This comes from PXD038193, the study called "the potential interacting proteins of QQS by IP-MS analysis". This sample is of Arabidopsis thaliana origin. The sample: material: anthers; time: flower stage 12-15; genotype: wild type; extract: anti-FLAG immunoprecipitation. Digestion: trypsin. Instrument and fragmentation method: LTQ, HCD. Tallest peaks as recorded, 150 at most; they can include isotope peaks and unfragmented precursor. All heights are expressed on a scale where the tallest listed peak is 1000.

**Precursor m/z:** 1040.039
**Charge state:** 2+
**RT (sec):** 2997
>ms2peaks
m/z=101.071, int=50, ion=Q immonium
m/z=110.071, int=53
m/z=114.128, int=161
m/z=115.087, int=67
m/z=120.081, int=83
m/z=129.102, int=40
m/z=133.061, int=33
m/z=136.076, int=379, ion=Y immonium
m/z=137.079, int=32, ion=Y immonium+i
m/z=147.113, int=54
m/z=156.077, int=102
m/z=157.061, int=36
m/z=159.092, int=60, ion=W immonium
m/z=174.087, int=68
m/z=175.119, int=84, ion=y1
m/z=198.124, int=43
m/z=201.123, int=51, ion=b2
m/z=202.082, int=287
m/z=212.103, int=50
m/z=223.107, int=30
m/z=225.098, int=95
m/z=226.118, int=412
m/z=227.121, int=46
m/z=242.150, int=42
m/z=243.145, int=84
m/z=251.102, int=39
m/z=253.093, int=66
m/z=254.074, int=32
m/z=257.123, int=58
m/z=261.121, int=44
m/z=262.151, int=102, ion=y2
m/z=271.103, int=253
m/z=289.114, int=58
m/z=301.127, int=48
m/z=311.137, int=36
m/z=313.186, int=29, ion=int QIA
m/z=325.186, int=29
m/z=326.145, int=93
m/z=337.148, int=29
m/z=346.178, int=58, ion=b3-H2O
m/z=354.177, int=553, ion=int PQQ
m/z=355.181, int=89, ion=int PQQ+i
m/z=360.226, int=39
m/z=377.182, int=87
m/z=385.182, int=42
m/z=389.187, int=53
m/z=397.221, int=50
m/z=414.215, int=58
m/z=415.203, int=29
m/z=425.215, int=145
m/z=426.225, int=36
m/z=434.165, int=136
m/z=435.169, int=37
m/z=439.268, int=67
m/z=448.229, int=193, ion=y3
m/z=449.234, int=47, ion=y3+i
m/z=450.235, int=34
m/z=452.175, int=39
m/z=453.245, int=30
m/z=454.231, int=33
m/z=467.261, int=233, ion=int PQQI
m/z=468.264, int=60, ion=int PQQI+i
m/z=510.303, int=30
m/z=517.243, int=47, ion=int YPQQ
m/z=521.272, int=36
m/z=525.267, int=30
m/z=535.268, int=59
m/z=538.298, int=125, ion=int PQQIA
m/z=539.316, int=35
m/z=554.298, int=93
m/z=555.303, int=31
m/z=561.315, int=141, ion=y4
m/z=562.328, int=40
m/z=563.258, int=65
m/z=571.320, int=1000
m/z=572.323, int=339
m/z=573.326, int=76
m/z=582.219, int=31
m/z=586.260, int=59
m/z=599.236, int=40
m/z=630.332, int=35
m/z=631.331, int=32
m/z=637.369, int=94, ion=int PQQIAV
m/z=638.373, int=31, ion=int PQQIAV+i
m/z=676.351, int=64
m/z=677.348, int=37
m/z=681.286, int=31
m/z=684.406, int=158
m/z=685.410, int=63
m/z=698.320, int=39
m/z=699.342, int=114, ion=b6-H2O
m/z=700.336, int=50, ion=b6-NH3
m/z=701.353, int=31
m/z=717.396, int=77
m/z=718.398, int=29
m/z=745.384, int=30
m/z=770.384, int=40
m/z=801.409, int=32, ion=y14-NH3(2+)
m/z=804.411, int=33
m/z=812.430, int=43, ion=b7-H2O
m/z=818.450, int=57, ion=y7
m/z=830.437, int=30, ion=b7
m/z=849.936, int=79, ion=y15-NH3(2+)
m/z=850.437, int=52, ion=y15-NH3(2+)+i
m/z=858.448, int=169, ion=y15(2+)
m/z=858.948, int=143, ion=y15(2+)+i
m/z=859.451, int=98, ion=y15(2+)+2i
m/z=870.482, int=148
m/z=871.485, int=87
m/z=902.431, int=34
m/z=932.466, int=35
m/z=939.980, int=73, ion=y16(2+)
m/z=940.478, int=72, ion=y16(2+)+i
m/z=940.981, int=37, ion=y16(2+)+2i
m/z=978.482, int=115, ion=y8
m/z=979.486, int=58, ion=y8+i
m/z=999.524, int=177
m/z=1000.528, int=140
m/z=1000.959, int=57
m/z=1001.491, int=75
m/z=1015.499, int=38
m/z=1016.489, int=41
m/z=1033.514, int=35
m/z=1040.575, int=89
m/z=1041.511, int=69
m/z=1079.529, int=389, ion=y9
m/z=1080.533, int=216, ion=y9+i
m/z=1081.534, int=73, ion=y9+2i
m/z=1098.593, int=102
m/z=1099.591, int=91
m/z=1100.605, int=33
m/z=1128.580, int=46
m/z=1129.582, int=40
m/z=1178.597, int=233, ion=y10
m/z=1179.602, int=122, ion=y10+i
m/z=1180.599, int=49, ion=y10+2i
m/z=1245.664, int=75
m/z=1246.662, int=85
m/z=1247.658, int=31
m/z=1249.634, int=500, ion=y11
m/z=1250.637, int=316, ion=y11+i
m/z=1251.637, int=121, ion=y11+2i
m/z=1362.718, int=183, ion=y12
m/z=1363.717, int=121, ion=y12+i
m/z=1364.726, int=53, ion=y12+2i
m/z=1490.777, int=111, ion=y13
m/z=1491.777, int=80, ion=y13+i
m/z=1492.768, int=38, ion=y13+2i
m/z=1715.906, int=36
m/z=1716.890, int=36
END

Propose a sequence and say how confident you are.
LSYPQQIAVTC(+57.02)TGVIWSR (confidence 99%)

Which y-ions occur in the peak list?
y1, y2, y3, y4, y7, y8, y9, y10, y11, y12, y13, y15 and y16.

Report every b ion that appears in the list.
b2 and b7.